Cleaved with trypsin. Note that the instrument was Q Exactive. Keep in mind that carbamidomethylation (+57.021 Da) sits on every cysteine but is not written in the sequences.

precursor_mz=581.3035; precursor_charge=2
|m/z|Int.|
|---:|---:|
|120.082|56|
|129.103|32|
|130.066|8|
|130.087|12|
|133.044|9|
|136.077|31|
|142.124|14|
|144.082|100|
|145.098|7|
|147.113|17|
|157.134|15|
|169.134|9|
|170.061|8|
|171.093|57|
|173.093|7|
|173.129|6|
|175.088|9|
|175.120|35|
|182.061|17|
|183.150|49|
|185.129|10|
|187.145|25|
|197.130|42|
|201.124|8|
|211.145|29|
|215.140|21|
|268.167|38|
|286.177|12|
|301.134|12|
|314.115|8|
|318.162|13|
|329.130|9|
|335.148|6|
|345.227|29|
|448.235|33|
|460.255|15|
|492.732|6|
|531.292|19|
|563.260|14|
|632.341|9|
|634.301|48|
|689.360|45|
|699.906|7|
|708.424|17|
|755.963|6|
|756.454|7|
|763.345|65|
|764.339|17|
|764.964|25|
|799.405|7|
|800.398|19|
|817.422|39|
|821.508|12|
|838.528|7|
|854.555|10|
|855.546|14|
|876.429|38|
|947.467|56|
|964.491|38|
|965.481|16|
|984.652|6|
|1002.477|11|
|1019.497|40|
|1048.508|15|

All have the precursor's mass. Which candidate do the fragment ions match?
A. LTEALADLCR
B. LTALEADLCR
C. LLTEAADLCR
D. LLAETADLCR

Answer: B, LTALEADLCR.

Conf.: confident
Matched peaks: y6 (763.345), y8 (947.467), y5 (634.301), b2-H2O (197.130), b3-H2O (268.167), y7 (876.429), y1 (175.120), y3 (448.235), a2 (187.145), b2 (215.140), y9 (1048.508), y4 (563.260), b3 (286.177), C(cam) immonium (133.044), y2 (335.148)